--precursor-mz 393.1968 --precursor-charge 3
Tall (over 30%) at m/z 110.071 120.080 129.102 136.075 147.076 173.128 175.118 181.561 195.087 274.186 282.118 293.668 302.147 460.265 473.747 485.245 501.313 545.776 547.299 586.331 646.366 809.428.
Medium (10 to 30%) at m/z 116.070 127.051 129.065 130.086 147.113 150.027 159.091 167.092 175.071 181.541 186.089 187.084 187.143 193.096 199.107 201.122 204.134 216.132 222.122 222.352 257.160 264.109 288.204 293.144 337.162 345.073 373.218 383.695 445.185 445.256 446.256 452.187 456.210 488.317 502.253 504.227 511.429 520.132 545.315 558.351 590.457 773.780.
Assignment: SSGHYVSWVR [99%]
Modifications: none | Elemental formula: C53H76N16O15 | Calculated monoisotopic mass: 1176.5676 Da | Precursor error: +0.8 ppm | Matched intensity: 48% | Protein: Ubiquitin carboxyl-terminal hydrolase 14 (Usp14, Q9JMA1) | Species: Mus musculus | Neutral mass: 1176.569 Da | Peptide ends: one end was not made by the enzyme | Residues whose order the peaks leave open: none
Annotation:
ion	m/z
immonium H	110.071
immonium Y	136.075
a2+	147.076
immonium W	159.091
internal-GH-CO	167.092
b2+	175.071
y1+	175.118
internal-GH	195.087
y3-NH3++	222.122
y2-NH3+	257.160
internal-SGH-H2O	264.109
y2+	274.186
internal-SGH	282.118
y3+	460.265
y7++	473.747
y8++	502.253
y9++	545.776
y4+	547.299
y5+	646.366
y6+	809.428

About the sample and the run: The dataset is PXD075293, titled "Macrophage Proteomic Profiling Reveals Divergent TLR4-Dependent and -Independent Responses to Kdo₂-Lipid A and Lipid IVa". Derived from Mus musculus. Urea lysis, TCEP reduction, iodoacetamide alkylation, overnight trypsin digestion, C18 ZipTip desalting; nano-LC C18 50 cm column, 190 min gradient, Orbitrap Fusion Eclipse, positive mode, data-dependent HCD, label-free. Sample conditions: strain: immortalized bone-marrow-derived macrophages (iBMDM); material: cells; genotype: wild type; treatment: Pam3CSK4 priming then transfected Kdo2-lipid A (double stimulation); time: 6 h priming then 24 h transfection. The peptides come from proteins digested with trypsin. The fragments were produced by HCD.